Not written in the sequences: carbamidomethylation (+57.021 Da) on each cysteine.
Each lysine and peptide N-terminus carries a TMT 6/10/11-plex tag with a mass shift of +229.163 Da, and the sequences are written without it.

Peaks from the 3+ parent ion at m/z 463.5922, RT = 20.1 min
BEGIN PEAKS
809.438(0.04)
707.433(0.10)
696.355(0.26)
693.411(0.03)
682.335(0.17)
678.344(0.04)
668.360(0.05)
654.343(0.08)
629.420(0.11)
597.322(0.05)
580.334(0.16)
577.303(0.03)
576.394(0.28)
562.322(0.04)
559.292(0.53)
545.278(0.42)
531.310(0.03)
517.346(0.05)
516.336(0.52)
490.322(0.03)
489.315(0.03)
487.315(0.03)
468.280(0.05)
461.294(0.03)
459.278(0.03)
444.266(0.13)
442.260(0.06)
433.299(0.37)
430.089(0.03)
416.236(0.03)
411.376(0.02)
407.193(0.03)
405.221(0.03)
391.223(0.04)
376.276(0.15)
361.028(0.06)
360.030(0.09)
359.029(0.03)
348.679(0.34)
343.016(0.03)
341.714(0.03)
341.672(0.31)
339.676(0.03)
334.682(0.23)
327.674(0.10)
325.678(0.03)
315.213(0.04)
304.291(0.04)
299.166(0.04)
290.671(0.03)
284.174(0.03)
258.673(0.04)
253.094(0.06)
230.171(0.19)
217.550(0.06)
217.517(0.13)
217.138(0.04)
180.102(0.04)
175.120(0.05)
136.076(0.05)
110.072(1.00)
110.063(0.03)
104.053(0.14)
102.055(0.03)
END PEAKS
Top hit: VDDHLM[Oxidation]GK (prob. 99%)
PTMs: oxidation on M6
Elemental formula: C54[13C]8H103N13[15N]2O18S
Calculated mass: 1387.7535 Da
Mass error: +0.9 ppm
Explained intensity: 59%
Backbone bonds with an ion: 6 of 7
Assigned peaks: 376.276 (y1) | 433.299 (y2) | 580.334 (y3) | 290.671 (y3^2+) | 693.411 (y4) | 444.266 (b2) | 559.292 (b3) | 696.355 (b4) | 348.679 (b4^2+) | 809.438 (b5) | 405.221 (b5^2+) | 516.336 (y3-CH4SO) | 562.322 (y3-H2O) | 258.673 (y3-CH4SO^2+) | 629.420 (y4-CH4SO) | 678.344 (b4-H2O) | 339.676 (b4-H2O^2+) | 668.360 (a4) | 442.260 (prec-CH4SO^3+) | 253.094 (int DH) | 104.053 (Imm-M) | 110.072 (Imm-H) | 230.171 (whole tag)

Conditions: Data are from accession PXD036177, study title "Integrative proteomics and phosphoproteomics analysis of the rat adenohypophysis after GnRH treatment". Species sampled: Rattus norvegicus. The sample: material: adenohypophysis; multiplexed conditions: negative control and GnRH (gonadorelin) treated. Enzyme: trypsin. MS/MS on Q Exactive HF, fragmentation by HCD.